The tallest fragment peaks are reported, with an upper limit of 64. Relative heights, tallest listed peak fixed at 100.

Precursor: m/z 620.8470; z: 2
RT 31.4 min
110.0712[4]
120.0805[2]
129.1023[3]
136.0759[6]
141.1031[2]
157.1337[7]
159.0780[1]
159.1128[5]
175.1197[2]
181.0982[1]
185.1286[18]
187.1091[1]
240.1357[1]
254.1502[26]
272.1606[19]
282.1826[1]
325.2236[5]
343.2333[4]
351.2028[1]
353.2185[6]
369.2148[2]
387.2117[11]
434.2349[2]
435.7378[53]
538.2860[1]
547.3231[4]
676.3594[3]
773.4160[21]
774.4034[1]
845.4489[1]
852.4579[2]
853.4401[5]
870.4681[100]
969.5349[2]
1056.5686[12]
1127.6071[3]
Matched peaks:
- 175.12: y1
- 434.23: y4
- 547.32: y5
- 676.36: y6
- 773.42: y7
- 387.21: y7++
- 870.47: y8
- 435.74: y8++
- 969.53: y9
- 1056.57: y10
- 1127.61: y11
- 185.13: b2
- 272.16: b3
- 852.46: y8-H2O
- 853.44: y8-NH3
- 254.15: b3-H2O
- 353.22: b4-H2O
- 157.13: a2
- 159.08: AS internal
- 159.11: SV-CO internal
- 187.11: SV internal
- 538.29: PPELT internal
Possible sequences:
#1 LASVPPELTASR - 99%
Molecular formula: C54H93N15O18; Mass error: -2.3 ppm; Backbone bonds with an ion: 9 of 11; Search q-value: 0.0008; Protein: Segment polarity protein dishevelled homolog DVL-3 (DVL3, Q92997); Species: Homo sapiens; Observed mass: 1239.679 Da; Termini: one end was not made by the enzyme

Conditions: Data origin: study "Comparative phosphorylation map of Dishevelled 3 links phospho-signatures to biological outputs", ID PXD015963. Sample species: Homo sapiens. Recorded for this sample: strain: HEK293T; material: cells, anti-FLAG immunoprecipitate (DVL3 gel band); genotype: FLAG-DVL3 overexpression; treatment: PKCδ co-expression; extract: unenriched digest. Cleavage enzyme: trypsin. Mass spectrometer LTQ Orbitrap Elite, fragmentation HCD.